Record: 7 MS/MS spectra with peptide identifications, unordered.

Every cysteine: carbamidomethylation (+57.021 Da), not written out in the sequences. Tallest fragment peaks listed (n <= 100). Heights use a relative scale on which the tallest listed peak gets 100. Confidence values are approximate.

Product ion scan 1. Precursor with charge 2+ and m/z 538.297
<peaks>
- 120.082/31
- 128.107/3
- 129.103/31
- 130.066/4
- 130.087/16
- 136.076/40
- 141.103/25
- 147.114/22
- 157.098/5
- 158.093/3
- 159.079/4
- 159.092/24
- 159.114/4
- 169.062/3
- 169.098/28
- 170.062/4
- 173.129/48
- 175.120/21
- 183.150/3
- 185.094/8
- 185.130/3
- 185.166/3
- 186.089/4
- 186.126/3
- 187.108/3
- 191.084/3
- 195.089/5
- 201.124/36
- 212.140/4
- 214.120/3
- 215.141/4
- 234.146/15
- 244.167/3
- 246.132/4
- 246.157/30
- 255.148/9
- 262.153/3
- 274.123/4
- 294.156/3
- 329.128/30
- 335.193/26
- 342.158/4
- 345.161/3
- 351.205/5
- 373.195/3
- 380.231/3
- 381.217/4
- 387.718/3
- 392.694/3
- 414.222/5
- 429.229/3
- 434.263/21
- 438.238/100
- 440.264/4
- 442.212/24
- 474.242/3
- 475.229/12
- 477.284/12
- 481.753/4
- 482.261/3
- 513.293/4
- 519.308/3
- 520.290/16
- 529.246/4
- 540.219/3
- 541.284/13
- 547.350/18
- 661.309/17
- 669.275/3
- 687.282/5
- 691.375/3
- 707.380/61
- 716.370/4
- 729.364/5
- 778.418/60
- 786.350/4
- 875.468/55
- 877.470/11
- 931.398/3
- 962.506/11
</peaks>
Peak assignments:
129.103 y1-H2O
130.087 y1-NH3
141.103 internal-PA-CO
147.114 y1
157.098 internal-SP-CO
169.098 internal-PA
173.129 a2
185.094 internal-SP
201.124 b2
234.146 y2
274.123 internal-CI
329.128 internal-PAC
335.193 y3
345.161 internal-ACI
351.205 b4-H2O
373.195 internal-CIV
429.229 y8-H2O++
434.263 y4
438.238 y8++
442.212 internal-PACI
474.242 internal-CIVT
481.753 y9++
529.246 b5
541.284 internal-PACIV
547.350 y5
707.380 y6
778.418 y7
875.468 y8
962.506 y9
Plausible peptides:
1. ISPACIVTSK - 0.99
Order taken from the database: none

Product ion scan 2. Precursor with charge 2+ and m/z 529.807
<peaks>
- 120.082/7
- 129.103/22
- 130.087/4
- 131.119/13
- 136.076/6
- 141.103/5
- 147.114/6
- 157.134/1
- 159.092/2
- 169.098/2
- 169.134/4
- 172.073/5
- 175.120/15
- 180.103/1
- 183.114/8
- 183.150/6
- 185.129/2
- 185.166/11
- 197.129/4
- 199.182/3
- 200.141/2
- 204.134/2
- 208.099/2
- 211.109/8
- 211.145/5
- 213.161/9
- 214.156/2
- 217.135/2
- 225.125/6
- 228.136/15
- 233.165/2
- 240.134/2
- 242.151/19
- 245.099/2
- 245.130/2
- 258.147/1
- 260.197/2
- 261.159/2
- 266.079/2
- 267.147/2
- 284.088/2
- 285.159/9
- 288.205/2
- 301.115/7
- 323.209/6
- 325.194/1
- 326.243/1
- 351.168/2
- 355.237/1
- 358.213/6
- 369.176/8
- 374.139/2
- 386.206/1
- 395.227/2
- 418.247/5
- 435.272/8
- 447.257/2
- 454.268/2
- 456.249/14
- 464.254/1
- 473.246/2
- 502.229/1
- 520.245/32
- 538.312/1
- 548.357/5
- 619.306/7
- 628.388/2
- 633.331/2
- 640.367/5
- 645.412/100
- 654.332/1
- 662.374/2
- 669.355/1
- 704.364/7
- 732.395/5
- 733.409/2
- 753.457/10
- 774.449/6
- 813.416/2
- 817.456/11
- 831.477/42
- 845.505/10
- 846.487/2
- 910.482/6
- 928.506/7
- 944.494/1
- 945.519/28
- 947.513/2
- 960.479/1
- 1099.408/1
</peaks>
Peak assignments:
120.082 imm F
172.073 internal-NG
175.120 y1
183.150 internal-PI-CO
200.141 a2
211.109 b2-NH3
211.145 internal-PI
228.136 b2
233.165 internal-IF-CO
261.159 internal-IF
267.147 b3-H2O
285.159 b3
288.205 y2
301.115 internal-NGE
323.209 y5++
358.213 internal-PIF
418.247 y3-NH3
435.272 y3
464.254 y8-H2O++
548.357 y4
628.388 y5-NH3
645.412 y5
774.449 y6
831.477 y7
945.519 y8
Plausible peptides:
1. INGEPIFIR - 0.99
Order taken from the database: none

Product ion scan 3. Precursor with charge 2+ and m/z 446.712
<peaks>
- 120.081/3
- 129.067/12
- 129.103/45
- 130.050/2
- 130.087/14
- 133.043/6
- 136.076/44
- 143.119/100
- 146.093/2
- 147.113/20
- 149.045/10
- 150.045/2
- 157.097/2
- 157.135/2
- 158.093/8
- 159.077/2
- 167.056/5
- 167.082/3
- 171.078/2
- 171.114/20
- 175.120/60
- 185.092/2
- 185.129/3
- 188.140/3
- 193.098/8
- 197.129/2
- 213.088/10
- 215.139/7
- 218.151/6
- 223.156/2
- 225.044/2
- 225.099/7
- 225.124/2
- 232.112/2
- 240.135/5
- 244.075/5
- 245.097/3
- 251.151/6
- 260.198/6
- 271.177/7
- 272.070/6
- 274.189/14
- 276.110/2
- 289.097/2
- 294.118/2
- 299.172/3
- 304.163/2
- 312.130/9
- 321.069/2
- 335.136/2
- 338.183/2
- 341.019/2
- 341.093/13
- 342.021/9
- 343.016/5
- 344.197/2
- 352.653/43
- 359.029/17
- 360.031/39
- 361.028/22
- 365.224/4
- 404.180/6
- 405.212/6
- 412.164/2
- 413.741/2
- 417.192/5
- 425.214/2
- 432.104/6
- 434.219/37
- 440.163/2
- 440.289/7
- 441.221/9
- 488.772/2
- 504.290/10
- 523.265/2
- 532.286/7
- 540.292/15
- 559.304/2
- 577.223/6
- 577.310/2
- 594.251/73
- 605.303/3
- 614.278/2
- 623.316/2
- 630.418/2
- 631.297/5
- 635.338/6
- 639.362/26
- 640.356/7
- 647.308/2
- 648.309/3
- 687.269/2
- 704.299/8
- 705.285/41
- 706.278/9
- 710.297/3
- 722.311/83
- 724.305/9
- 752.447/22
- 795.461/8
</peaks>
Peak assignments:
133.043 imm C(cam)
143.119 a2
158.093 y1-NH3
171.114 b2
175.120 y1
271.177 a3
274.189 y2
289.097 internal-QC
299.172 b3
321.069 internal-CC
417.192 y3-NH3
434.219 y3
577.223 y4-NH3
594.251 y4
705.285 y5-NH3
722.311 y5
Plausible peptides:
1. GLQCCVR - 0.99
Order taken from the database: G1-L2

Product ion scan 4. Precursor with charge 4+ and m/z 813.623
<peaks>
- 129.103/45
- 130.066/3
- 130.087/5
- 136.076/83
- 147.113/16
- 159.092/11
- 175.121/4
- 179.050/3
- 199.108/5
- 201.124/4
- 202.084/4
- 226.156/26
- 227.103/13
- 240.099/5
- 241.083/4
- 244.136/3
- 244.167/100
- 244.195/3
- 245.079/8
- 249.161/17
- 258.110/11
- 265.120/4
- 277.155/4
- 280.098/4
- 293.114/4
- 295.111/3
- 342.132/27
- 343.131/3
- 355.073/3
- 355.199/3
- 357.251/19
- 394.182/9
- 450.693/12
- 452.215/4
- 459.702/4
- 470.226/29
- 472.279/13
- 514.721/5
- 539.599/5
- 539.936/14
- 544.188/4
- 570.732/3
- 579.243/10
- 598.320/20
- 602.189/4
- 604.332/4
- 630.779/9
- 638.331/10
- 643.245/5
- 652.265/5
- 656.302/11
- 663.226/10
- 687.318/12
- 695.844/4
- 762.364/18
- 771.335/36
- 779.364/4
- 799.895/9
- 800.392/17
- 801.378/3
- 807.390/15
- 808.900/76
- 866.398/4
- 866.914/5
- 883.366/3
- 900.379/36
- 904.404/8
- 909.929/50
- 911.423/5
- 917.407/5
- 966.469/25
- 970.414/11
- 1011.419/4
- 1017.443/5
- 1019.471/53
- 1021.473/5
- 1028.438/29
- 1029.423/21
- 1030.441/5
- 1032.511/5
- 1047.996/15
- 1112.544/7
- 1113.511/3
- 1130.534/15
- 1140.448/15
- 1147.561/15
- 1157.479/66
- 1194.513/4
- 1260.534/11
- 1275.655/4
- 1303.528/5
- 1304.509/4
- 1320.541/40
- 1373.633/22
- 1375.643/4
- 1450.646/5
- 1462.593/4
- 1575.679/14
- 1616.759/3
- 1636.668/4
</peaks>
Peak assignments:
129.103 y1-H2O
130.087 y1-NH3
136.076 imm Y
147.113 y1
159.092 imm W
201.124 internal-IS
226.156 b2
227.103 b4-NH3++
240.099 internal-EQ-H2O
244.167 y2
245.079 internal-ED
249.161 internal-YI-CO
258.110 internal-EQ
265.120 internal-EY-CO
277.155 internal-YI
293.114 internal-EY
342.132 internal-PED
355.199 b3
357.251 y3
450.693 b7++
452.215 b4-H2O
470.226 b4
472.279 y4
514.721 b8++
539.599 y14+++
570.732 b9-NH3++
579.243 b9++
598.320 internal-PEDKK
638.331 y11++
652.265 b10-NH3++
656.302 b5
663.226 internal-PDGYDD
695.844 y12++
771.335 b6
799.895 y14-H2O++
800.392 y14-NH3++
807.390 y7
808.900 y14++
866.398 y15++
900.379 b7
904.404 y8-H2O
909.929 y16++
966.469 y17++
1011.419 b8-NH3
1019.471 y9
1028.438 b8
1047.996 y18++
1130.534 y10-NH3
1140.448 b9-NH3
1147.561 y10
1157.479 b9
1275.655 y11
1303.528 b10-NH3
1320.541 b10
Plausible peptides:
1. KPEDWDEQEYISDPEDKKPDGYDDIPK - 0.99
Order taken from the database: K1-P2, P14-E15, P19-D20, G21-D23

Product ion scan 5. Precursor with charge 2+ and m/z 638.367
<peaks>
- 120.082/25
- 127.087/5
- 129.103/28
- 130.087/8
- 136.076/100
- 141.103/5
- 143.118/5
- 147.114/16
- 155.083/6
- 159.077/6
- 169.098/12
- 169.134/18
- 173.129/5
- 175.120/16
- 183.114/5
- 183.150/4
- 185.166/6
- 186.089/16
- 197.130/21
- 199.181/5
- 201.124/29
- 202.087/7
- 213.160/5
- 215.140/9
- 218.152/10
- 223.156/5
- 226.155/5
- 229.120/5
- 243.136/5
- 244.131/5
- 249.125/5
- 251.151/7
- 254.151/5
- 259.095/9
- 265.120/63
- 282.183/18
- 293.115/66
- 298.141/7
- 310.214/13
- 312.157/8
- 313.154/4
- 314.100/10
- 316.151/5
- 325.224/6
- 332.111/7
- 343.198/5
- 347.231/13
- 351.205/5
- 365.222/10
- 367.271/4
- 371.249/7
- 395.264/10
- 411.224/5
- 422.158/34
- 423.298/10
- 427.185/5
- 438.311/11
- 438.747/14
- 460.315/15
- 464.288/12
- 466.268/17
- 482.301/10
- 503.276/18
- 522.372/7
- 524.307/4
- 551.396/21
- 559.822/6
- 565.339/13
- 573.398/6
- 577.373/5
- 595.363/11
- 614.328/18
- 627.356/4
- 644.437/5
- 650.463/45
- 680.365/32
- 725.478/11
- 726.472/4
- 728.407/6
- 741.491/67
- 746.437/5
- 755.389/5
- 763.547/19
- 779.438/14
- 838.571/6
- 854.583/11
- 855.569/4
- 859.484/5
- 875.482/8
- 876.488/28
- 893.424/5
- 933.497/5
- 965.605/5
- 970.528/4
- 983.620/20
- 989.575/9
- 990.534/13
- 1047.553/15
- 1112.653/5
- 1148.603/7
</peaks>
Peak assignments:
129.103 y1-H2O
130.087 y1-NH3
136.076 imm Y
147.114 y1
265.120 a2
282.183 internal-LPA
293.115 b2
347.231 y3
371.249 y7++
411.224 internal-ELPA
422.158 b3
460.315 y4
482.301 internal-PAILS
573.398 y5
644.437 y6
741.491 y7
854.583 y8
965.605 y9-H2O
983.620 y9
1112.653 y10
Plausible peptides:
1. YEELPAILSIK - 0.99
Order taken from the database: S9-I10

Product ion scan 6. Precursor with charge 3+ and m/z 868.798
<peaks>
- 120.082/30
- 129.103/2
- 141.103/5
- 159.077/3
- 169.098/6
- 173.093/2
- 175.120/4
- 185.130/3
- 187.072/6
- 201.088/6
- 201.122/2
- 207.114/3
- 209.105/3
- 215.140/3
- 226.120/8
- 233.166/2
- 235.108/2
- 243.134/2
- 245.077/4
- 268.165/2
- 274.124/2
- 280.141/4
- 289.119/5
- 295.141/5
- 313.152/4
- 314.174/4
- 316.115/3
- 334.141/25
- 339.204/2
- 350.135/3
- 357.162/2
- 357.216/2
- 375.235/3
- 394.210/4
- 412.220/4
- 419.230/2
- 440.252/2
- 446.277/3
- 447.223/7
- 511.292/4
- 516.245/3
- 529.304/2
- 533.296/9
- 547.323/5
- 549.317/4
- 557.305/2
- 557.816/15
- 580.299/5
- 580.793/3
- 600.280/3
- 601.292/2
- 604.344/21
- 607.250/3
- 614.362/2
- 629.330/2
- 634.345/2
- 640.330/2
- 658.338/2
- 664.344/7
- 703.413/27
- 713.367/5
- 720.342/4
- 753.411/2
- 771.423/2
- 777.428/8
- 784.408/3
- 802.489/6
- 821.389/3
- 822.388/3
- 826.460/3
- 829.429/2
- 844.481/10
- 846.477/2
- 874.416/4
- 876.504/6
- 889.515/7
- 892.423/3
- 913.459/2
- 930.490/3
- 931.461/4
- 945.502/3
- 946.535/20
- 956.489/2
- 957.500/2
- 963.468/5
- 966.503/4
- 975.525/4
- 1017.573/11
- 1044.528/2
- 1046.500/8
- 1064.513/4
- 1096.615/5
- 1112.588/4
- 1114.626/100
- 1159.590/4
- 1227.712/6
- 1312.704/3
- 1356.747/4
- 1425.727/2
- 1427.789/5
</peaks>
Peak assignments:
120.082 imm F
141.103 internal-PA-CO
159.077 a2
169.098 internal-PA
173.093 internal-TA
175.120 y1
185.130 internal-LA
187.072 b2
201.088 internal-AE
215.140 internal-LT
226.120 internal-PAG
243.134 internal-EL
274.124 internal-IC
313.152 internal-PAGS
314.174 internal-LAE
334.141 b3
339.204 internal-LPAG
357.216 internal-LTAA
375.235 y3
412.220 internal-PAGSV
419.230 a4
446.277 y4
447.223 b4
511.292 internal-PAGSVV
547.323 y5
557.816 y12++
604.344 y6
614.362 y13++
703.413 y7
720.342 b6
802.489 y8
821.389 b7
822.388 b7 isotope
874.416 b8-H2O
889.515 y9
892.423 b8
946.535 y10
963.468 b9
1017.573 y11
1046.500 b10-H2O
1064.513 b10
1096.615 y12-H2O
1114.626 y12
1159.590 b11-H2O
1227.712 y13
1356.747 y14
1427.789 y15
Plausible peptides:
1. DAFICLTAATLAELPAGSVVGTASLR - 0.99
Order taken from the database: D1-A2, C5-L6, S24-L25

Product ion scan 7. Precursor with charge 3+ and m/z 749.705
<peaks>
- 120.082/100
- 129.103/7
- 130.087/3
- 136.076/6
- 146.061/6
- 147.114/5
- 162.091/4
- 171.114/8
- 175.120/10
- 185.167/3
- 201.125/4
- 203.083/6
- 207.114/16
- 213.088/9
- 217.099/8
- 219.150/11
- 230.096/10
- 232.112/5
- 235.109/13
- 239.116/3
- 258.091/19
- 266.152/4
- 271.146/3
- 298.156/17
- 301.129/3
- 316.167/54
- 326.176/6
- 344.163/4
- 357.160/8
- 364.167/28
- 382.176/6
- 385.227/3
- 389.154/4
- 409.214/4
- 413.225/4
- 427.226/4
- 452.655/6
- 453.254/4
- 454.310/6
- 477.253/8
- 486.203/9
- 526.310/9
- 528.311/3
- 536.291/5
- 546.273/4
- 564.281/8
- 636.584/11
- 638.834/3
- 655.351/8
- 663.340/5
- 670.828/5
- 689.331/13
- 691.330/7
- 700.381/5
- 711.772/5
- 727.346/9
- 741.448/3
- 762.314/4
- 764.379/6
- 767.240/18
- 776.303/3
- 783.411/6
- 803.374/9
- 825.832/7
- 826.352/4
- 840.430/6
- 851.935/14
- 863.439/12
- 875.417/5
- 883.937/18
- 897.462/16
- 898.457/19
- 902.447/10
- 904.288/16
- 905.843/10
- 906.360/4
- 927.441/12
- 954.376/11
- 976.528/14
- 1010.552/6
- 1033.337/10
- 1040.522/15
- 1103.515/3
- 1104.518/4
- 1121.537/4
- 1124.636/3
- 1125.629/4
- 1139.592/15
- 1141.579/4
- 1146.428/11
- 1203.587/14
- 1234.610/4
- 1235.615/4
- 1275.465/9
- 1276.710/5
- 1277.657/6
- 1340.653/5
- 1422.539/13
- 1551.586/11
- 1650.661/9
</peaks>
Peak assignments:
120.082 imm F
136.076 imm Y
175.120 y1
207.114 a2
217.099 b2-H2O
235.109 b2
364.167 b3-H2O
382.176 b3
564.281 internal-PDLTH
670.828 y10++
700.381 y6-CH4SO
727.346 internal-PDLTHY
764.379 y6
851.935 y14-CH4SO++
863.439 y7-CH4SO
875.417 y14-NH3++
883.937 y14++
927.441 y7
976.528 y8-CH4SO
1040.522 y8
1139.592 y9-CH4SO
1203.587 y9
1340.653 y10
Plausible peptides:
1. FSFVPDLTHYLYTNNM(+15.99)LR - 0.99
Order taken from the database: F1-S2, P5-T8, T13-L17

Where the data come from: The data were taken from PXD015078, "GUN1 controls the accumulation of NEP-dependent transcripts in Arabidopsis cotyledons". The biological source of the sample is Arabidopsis thaliana. Soluble proteins from ground 6 DAS seedlings in HEPES buffer, short SDS-PAGE, in-gel trypsin digestion; nanoLC on a 40 cm C18 column, 60 min gradient, Q Exactive HF DDA (top 30). Proteolysis was carried out with trypsin.